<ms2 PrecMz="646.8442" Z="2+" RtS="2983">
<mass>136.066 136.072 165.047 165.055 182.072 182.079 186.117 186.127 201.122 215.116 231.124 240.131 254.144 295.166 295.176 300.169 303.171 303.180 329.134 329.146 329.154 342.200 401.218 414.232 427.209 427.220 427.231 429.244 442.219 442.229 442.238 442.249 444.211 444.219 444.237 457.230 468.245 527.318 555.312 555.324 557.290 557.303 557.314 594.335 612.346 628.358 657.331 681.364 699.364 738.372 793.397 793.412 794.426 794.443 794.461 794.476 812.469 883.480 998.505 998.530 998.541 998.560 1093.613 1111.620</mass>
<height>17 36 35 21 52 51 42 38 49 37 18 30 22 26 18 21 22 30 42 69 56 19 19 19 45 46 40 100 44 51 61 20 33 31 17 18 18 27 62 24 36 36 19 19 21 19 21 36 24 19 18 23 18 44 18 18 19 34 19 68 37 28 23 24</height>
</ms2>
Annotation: 182.079 [y1], 186.127 [a2], 295.166 [y2], 329.146 [b3], 342.200 [int DLL], 414.232 [a4], 442.229 [b4], 527.318 [a5], 555.312 [b5], 594.335 [b6-H2O], 612.346 [b6], 681.364 [b7-H2O], 699.364 [b7], 738.372 [y7], 794.443 [b8-H2O], 883.480 [b9], 998.505 [b10], 1111.620 [b11]
Candidate peptides:
1) NVDLLGSLADLY, probability 0.98
Modifications: none
Molecular formula: C58H93N13O20
Calculated monoisotopic mass: 1291.6660 Da
Error: +6.1 ppm
Cleavages seen: 8 of 11
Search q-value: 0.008
Source protein: Anaphase-promoting complex subunit 7 (ANAPC7, Q9UJX3)
Protein positions: 236-247
Taxon: Homo sapiens
Neutral mass: 1291.674 Da
Order taken from the database: N1-D3, L8-A9

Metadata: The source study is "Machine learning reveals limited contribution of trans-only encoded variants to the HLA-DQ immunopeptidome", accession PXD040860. Derived from Homo sapiens. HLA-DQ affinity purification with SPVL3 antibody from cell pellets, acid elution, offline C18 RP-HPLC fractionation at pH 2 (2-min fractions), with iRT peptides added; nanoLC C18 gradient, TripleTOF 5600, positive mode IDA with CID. Sample conditions: run type: fraction series; strain: IHW09023; material: HLA-homozygous B lymphoblastoid cells; medium: RPMI with 15% fetal bovine serum and sodium pyruvate; extract: HLA-DQ-bound peptides (SPVL3 antibody affinity eluate); fraction: RP-HPLC fraction 28. Digestion protocol: none (no protease). Spectrometer: TripleTOF 5600.